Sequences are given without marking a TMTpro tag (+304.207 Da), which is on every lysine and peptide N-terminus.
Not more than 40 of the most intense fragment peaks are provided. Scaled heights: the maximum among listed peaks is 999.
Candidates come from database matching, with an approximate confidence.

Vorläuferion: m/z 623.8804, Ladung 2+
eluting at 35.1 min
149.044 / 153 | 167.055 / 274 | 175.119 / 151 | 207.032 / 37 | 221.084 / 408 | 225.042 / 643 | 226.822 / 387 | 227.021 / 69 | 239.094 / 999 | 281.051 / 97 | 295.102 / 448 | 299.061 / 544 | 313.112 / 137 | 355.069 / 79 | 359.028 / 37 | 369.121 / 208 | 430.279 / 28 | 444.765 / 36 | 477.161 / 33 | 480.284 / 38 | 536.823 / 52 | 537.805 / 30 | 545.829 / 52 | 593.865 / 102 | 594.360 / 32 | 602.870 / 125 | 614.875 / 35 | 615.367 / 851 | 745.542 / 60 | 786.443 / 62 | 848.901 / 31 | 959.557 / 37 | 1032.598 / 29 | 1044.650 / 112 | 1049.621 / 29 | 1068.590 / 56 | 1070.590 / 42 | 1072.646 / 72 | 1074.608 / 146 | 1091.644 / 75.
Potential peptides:
#1 REQVAALR, 0.95
Calculated mass: 1245.7478 Da | Matched intensity: 22% | Bond coverage: 5 of 7 | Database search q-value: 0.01 | Observed mass: 1245.746 Da | Order not fixed by the main ion series: E2-V4
Labelled peaks: 175.119 y(1); 430.279 y(4); 786.443 y(7); 444.765 b(5)^2+; 959.557 b(6); 480.284 b(6)^2+; 1072.646 b(7); 536.823 b(7)^2+; 1044.650 a(7); 614.875 prec-H2O^2+; 615.367 prec-NH3^2+

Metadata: Peptides were produced with trypsin as the protease. The data come from Orbitrap Fusion Lumos.